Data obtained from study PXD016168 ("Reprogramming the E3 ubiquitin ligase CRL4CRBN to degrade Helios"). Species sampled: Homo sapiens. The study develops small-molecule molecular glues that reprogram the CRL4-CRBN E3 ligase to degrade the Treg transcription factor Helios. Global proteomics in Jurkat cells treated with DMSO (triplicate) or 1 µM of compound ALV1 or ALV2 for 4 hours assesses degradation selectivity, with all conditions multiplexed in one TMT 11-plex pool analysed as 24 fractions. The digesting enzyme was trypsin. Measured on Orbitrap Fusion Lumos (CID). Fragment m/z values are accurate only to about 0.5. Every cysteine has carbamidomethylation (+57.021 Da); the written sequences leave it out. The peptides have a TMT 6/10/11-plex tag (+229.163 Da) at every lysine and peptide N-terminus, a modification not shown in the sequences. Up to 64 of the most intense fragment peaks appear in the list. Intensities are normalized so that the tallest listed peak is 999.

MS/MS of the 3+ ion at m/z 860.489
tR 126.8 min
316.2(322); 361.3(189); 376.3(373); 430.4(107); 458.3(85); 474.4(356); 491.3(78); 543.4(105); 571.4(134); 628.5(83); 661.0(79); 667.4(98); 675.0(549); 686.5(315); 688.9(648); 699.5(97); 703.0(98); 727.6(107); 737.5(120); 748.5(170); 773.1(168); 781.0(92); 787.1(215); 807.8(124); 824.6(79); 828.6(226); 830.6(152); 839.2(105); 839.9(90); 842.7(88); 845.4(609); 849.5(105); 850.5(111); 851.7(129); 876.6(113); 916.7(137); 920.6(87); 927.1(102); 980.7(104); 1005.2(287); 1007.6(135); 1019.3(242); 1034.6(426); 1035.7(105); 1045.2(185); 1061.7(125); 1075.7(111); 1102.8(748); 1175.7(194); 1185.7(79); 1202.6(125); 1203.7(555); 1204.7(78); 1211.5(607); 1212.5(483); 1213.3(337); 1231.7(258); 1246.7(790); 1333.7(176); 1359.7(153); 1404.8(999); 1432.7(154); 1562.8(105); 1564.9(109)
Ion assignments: 376.3 is y1, 430.4 is a2, 458.3 is b2, 474.4 is y2-NH3, 491.3 is y2, 543.4 is a3, 571.4 is b3, 628.5 is b4, 688.9 is b8(2+), 699.5 is a5, 727.6 is b5, 737.5 is b9(2+), 748.5 is y5, 781.0 is y11(2+), 787.1 is b10(2+), 828.6 is a6, 830.6 is b11(2+), 849.5 is y6, 916.7 is b13(2+), 920.6 is y7, 927.1 is y13(2+), 980.7 is b15(2+), 1005.2 is y15(2+), 1007.6 is y8, 1045.2 is b16(2+), 1061.7 is y16(2+), 1102.8 is b17(2+), 1185.7 is y10-H2O, 1203.7 is y10, 1204.7 is y10 M+1
Match: S[Formyl]LIGVEYKPVSATGAEDK
Assignment confidence: 85%
Elemental formula: C107[13C]12H194N23[15N]3O36
Theoretical neutral mass: 2578.4463 Da
Intensity explained: 40%
Bonds covered: 14 of 17
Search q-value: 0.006